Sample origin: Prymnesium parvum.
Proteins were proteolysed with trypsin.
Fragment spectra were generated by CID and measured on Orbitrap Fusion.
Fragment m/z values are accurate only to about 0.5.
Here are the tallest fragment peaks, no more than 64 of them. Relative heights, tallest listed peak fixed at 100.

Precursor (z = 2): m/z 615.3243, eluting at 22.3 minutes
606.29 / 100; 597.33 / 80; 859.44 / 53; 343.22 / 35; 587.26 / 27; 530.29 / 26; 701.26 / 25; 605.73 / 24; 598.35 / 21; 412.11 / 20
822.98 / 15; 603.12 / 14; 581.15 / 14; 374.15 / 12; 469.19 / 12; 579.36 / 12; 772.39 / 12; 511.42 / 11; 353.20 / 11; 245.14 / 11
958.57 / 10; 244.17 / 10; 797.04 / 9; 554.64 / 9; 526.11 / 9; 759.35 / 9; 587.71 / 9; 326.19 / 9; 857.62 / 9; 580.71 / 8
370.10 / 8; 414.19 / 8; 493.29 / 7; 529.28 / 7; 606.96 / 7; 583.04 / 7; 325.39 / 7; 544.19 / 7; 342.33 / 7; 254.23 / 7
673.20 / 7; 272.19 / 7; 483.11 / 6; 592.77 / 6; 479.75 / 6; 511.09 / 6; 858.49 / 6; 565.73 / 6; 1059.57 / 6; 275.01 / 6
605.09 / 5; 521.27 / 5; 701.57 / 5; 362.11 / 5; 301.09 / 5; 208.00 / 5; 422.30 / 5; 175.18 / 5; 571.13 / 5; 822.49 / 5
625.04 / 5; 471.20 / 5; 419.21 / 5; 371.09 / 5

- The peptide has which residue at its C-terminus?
  Lysine [K].

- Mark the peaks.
    244.17 a(3)
  254.23 b(3)-H2O
  272.19 b(3)
  343.22 a(4)
  353.20 b(4)-H2O
  362.11 y(3)
  419.21 y(4)
  479.75 y(10)^2
  529.28 b(6)
  530.29 y(11)^2
  587.26 y(6)
  606.29 prec-H2O^2
  701.26 y(7)
  772.39 y(8)
  859.44 y(9)
  958.57 y(10)
  1059.57 y(11)

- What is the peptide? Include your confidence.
  VATVSANPAGSQK
Match probability: 0.99

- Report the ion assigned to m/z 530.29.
  That's y(11)^2 at m/z 530.29, in other words the last 11 residues (TVSANPAGSQK), charge 2+.

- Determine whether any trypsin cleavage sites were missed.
  Count: 0.

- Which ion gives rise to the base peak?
  The annotation at m/z 606.29 is prec-H2O^2, which stands for the whole peptide after loss of water.